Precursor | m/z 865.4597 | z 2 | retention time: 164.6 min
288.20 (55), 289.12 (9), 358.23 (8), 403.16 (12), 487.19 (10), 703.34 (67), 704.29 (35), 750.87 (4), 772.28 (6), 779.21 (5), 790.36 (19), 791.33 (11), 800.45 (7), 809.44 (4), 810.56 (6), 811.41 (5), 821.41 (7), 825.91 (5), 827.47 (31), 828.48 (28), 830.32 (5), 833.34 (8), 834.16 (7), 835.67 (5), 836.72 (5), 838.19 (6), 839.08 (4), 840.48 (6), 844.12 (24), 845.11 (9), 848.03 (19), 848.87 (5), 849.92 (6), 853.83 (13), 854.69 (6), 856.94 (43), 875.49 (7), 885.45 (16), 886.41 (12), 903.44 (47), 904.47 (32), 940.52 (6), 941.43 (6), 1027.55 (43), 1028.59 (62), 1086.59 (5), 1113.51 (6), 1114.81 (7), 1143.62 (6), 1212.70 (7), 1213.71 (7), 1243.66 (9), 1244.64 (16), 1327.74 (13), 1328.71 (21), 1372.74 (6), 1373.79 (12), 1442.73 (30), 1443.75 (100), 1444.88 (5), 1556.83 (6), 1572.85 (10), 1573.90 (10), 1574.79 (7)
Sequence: [TMT6plex]-QETDSIPLVDDIR
Est. probability: 99%
Competing matches: none
Molecular formula: C71[13C]4H125N18[15N]O27
Explained intensity: 52%
Measured neutral mass: 1728.905 Da
Assigned peaks: {"288.20": "y2+", "358.23": "b1+", "403.16": "y3+", "487.19": "b2+", "703.34": "b4+", "704.29": "b4+ isotope", "772.28": "b5-H2O+", "790.36": "b5+", "791.33": "b5+ isotope", "809.44": "y7-H2O+", "810.56": "y7-NH3+", "827.47": "y7+", "856.94": "p-H2O++", "875.49": "a6+", "885.45": "b6-H2O+", "903.44": "b6+", "904.47": "b6+ isotope", "940.52": "y8+", "1027.55": "y9+", "1113.51": "b8+", "1212.70": "b9+", "1243.66": "y11+", "1327.74": "b10+", "1372.74": "y12+", "1442.73": "b11+"}

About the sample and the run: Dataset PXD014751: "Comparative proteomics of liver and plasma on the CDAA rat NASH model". Species sampled: Rattus norvegicus. Conditions of this sample: strain: Han Wistar (RjHan:WI); time: 12 weeks on diet; diet: CDAA and CSAA animals mixed in one TMT plex. The digest was prepared with trypsin. For these measurements the instrument was Orbitrap Fusion Lumos and fragmentation was done by CID. Fragment tolerance: 0.5 m/z.